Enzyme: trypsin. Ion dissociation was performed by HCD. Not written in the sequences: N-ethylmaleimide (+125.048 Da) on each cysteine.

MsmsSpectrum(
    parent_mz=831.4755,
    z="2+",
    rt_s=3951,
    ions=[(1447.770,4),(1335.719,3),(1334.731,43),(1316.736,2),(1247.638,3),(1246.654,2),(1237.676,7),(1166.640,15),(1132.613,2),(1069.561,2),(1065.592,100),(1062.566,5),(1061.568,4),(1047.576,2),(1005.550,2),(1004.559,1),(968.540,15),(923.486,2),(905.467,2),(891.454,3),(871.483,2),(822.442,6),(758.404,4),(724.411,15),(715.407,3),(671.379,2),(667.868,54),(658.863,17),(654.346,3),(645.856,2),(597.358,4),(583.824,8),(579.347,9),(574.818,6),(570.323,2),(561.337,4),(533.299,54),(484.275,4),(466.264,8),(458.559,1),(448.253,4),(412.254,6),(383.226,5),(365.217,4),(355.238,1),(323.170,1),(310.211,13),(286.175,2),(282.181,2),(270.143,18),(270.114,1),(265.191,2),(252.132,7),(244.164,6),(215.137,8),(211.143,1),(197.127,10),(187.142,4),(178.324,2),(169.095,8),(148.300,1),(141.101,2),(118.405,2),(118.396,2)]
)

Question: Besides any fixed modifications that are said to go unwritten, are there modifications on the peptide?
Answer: No reportable modification.

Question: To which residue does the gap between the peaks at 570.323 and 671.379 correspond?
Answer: Subtraction gives 101.056, which matches the residue mass of threonine (T) (101.048).

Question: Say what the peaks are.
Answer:
| m/z | ion |
|---|---|
| 244.164 | y2+ +PK |
| 412.254 | y4+ +PA |
| 570.323 | y6+ +SA |
| 671.379 | y7+ +T |
| 758.404 | y8+ +S |
| 871.483 | y9+ +L |
| 968.540 | y10+ +P |
| 1065.592 | y11+ +P |
| 533.299 | y11++ |
| 1166.640 | y12+ +T |
| 583.824 | y12++ |
| 1237.676 | y13+ +A |
| 1334.731 | y14+ +P |
| 667.868 | y14++ |
| 724.411 | y15++ +L |
| 215.137 | b2+ +IT |
| 597.358 | b6+ |
| 466.264 | y5-NH3+ |
| 654.346 | y7-NH3+ |
| 1047.576 | y11-H2O+ |
| 574.818 | y12-H2O++ |
| 658.863 | y14-H2O++ |
| 715.407 | y15-H2O++ |
| 197.127 | b2-H2O+ |
| 310.211 | b3-H2O+ |
| 579.347 | b6-H2O+ |
| 187.142 | a2+ |
| 141.101 | internal PA-CO |
| 169.095 | internal PA |
| 211.143 | internal LP |
| 252.132 | internal PAT-H2O |
| 270.143 | internal PAT |
| 282.181 | internal LPA |
| 383.226 | internal TLPA |

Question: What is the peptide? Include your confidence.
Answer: ITLPATPPLSTSAPAPK (99%)